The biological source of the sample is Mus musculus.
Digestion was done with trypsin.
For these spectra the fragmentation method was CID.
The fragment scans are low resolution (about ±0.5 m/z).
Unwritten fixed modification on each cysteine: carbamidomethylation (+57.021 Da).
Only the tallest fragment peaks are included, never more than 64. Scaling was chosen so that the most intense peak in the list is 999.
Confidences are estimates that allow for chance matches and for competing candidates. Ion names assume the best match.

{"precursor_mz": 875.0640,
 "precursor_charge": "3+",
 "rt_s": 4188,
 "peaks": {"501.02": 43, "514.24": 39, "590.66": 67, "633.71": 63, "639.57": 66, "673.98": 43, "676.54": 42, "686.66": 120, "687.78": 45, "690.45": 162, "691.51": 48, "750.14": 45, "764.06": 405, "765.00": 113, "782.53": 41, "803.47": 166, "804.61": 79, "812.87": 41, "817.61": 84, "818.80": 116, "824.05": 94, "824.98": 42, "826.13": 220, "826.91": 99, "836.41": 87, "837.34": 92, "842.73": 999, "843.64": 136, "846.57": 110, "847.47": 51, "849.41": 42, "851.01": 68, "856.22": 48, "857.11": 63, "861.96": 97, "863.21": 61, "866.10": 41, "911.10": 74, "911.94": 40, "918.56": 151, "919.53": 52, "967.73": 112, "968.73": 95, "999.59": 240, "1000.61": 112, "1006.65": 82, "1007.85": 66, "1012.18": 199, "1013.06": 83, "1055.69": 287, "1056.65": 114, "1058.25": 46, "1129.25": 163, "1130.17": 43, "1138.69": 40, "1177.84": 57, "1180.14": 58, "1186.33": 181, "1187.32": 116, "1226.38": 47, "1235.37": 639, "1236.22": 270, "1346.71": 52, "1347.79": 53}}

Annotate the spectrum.
690.45 -> y8; 999.59 -> y11; 639.57 -> y13^2; 846.57 -> y16^2; 1012.18 -> y19^2; 1055.69 -> y20^2; 1129.25 -> y21^2; 1235.37 -> y23^2; 824.05 -> y23^3; 514.24 -> b5; 1346.71 -> b12; 673.98 -> b12^2; 967.73 -> b17^2; 1006.65 -> y20-H3PO4^2; 764.06 -> b14-H3PO4^2; 918.56 -> b17-H3PO4^2; 803.47 -> y9 or b8; 1186.33 -> y23-H3PO4^2 or y22^2; 842.73 -> precursor-H3PO4^3; 691.51 -> y8 iso1; 1000.61 -> y11 iso1; 1347.79 -> b12 iso1

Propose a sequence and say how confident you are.
GPPDFSSDEEREPT[+79.9663]PVLGSGASVGR (prob. 99%)

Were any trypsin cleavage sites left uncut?
The missed-cleavage count is 1, with no cut after R11.